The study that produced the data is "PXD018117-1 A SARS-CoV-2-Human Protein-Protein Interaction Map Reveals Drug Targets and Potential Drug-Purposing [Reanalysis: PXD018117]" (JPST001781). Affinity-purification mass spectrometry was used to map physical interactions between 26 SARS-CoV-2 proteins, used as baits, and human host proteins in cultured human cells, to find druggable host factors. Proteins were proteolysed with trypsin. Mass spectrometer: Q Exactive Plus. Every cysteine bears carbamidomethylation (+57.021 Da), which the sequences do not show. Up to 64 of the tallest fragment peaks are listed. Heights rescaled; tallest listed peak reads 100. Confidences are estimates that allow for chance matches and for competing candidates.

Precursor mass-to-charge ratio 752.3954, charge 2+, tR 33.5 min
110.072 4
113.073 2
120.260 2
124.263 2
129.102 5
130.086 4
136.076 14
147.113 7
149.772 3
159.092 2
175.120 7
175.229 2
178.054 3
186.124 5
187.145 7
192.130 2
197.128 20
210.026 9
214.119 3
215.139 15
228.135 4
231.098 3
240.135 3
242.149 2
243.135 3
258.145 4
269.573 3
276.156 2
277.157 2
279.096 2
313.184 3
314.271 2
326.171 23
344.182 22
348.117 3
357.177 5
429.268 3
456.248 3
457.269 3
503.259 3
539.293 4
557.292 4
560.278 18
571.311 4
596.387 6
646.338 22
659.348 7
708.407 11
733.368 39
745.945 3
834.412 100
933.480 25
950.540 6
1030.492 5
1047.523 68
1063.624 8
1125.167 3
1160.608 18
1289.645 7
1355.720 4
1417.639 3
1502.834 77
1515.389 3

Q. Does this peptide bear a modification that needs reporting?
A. No, nothing to report.

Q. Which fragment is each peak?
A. 175.120 -> y1, 646.338 -> y5, 733.368 -> y6, 834.412 -> y7, 933.480 -> y8, 1047.523 -> y9, 1160.608 -> y10, 1289.645 -> y11, 215.139 -> b2, 344.182 -> b3, 457.269 -> b4, 571.311 -> b5, 1030.492 -> y9-NH3, 197.128 -> b2-H2O, 326.171 -> b3-H2O, 187.145 -> a2, 429.268 -> a4, 186.124 -> int. NV-CO, 214.119 -> int. NV, 228.135 -> int. IN, 231.098 -> int. TE, 243.135 -> int. EI, 357.177 -> int. EIN, 456.248 -> int. EINV

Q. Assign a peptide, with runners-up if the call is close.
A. LTEINVTSPTCIR
Probability correct: 99%

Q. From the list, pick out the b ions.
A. b2, b3, b4 and b5.

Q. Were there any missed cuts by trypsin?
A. There are none.

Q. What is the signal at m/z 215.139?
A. The signal at m/z 215.139 is annotated b2: the first 2 residues (LT), charge 1+.